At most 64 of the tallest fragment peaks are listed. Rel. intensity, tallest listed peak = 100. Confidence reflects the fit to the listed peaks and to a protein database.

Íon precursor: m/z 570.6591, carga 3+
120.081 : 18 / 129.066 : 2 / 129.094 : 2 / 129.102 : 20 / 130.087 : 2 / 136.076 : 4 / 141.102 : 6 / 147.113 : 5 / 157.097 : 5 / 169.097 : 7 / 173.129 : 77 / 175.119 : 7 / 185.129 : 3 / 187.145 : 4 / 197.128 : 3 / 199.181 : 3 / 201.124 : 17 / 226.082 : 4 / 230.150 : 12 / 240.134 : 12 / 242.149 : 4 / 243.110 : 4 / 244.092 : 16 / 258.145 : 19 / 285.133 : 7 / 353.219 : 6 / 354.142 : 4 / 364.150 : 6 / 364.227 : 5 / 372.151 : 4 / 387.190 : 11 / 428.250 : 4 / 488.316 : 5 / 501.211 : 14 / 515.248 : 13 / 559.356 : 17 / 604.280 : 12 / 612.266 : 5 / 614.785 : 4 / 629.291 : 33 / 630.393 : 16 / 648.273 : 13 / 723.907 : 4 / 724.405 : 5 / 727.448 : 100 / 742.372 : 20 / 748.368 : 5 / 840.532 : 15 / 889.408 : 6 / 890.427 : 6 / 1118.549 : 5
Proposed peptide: [Carbamidomethyl]-SLEQNIQLPAALLSR
Certainty: favoured
Alternatives: none in contention
Peak annotations:
internal PA-CO	141.102
internal PA	169.097
internal LS-CO	173.129
y1	175.119
internal AL	185.129
internal LS	201.124
a2	230.150
b2-H2O	240.134
internal IQ	242.149
internal QN	243.110
b2	258.145
internal LPAA	353.219
internal EQN-H2O	354.142
y7++	364.227
internal EQN	372.151
b3	387.190
y4	488.316
b4	515.248
y5	559.356
b5-NH3	612.266
b5	629.291
y6	630.393
y7	727.448
b6	742.372
y8	840.532

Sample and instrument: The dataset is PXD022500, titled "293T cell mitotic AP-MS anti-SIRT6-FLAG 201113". The sample comes from Homo sapiens. Sample details: strain: HEK293T; material: cells; treatment: paclitaxel (mitotic arrest); time: mitosis; medium: DMEM with 10% fetal bovine serum; extract: anti-FLAG immunoprecipitation, in-gel digest. The peptides result from digestion with trypsin. Spectra from Q Exactive HF, fragmentation method HCD.